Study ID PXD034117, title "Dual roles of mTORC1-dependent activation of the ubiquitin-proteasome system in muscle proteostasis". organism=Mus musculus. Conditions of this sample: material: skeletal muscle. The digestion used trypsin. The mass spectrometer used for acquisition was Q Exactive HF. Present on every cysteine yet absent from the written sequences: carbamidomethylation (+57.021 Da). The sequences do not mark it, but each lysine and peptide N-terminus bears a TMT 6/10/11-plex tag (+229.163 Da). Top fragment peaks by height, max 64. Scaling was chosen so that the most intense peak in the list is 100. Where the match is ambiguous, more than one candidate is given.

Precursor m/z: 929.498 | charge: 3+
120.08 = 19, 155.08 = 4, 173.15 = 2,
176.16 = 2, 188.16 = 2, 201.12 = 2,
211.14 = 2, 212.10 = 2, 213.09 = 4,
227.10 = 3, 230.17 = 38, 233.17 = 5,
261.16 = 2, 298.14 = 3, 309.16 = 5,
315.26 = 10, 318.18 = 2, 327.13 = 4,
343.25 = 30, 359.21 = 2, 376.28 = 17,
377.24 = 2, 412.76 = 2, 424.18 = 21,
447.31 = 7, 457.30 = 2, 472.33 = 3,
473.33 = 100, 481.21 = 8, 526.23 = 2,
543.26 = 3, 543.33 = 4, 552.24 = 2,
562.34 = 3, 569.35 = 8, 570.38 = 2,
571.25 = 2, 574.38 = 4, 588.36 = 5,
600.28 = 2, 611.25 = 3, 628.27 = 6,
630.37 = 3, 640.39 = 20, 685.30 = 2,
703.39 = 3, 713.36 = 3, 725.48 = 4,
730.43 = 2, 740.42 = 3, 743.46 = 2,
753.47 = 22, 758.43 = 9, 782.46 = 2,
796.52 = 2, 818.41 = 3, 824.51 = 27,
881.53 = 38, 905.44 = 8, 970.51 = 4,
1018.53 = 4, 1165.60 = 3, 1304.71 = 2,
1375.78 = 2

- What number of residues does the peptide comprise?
  It contains 22 residues.

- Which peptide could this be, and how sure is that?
  IPEALAGPPNDFGLFLSDDDPK, 0.99

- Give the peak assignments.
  {"120.08": "F immonium", "155.08": "int(GP)", "201.12": "int(LS)", "212.10": "int(PN)", "213.09": "int(DP)", "227.10": "int(PE)", "230.17": "cleaved tag", "233.17": "int(LF-CO)", "261.16": "int(LF)", "298.14": "int(PEA)", "309.16": "int(PPN)", "315.26": "a1", "318.18": "int(FGL)", "327.13": "int(PND)", "343.25": "b1", "376.28": "y1", "424.18": "int(PPND)", "473.33": "y2", "569.35": "b3", "571.25": "int(PPNDF)", "588.36": "y3", "628.27": "int(PPNDFG)", "640.39": "b4", "703.39": "y4", "725.48": "a5", "753.47": "b5", "796.52": "a6", "818.41": "y5", "824.51": "b6", "881.53": "b7", "905.44": "y6", "1018.53": "y7", "1165.60": "y8", "1304.71": "b11"}
Probably mixed in: ELASQPDVDGFLVGGASLKPEFVDIINAK (4+), giving y2 447.31, b3 543.33, b4 630.37, b5 758.43, b7 970.51